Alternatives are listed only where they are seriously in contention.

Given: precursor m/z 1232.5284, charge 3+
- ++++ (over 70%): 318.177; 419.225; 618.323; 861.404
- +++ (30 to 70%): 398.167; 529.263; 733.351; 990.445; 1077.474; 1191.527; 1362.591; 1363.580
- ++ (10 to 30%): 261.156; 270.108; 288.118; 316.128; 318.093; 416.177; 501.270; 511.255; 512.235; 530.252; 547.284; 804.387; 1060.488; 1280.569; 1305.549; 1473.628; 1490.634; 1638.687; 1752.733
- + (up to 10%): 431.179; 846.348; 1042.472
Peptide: GETQIN[Deamidated]SDLTGYGQWEYN[Deamidated]FQGNNSEGADAQTGNK [0.55]; else GETQIN[Deamidated]SDLTGYGQWEYNFQGNNSEGADAQTGNK selected as M+1 [0.35]
Either deamidation, or the instrument picked a heavier isotope.
Organism: Escherichia coli
Marked peaks (top candidate):
m/z 261.156: y2+
m/z 270.108: b3-H2O+
m/z 288.118: b3+
m/z 316.128: internal-WE
m/z 318.093: internal-N[Deamidated]SD
m/z 318.177: y3+
m/z 398.167: b4-H2O+
m/z 416.177: b4+
m/z 419.225: y4+
m/z 431.179: internal-IN[Deamidated]SD
m/z 501.270: a5+
m/z 511.255: b5-H2O+
m/z 512.235: b5-NH3+
m/z 529.263: b5+
m/z 530.252: y5-NH3+
m/z 547.284: y5+
m/z 618.323: y6+
m/z 733.351: y7+
m/z 804.387: y8+
m/z 846.348: b8+
m/z 861.404: y9+
m/z 990.445: y10+
m/z 1042.472: b10-H2O+
m/z 1060.488: b10+
m/z 1077.474: y11+
m/z 1191.527: y12+
m/z 1280.569: b12+
m/z 1305.549: y13+
m/z 1362.591: y14+
m/z 1473.628: y15-NH3+
m/z 1490.634: y15+
m/z 1752.733: y17+

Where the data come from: Organism: Escherichia coli. Sample conditions: run type: fraction series; material: cells; pool: peptides of all growth temperatures (37°C and 42°C); extract: high pH reversed-phase peptide fraction. Proteolytic enzyme: trypsin. Note that the instrument was Q Exactive.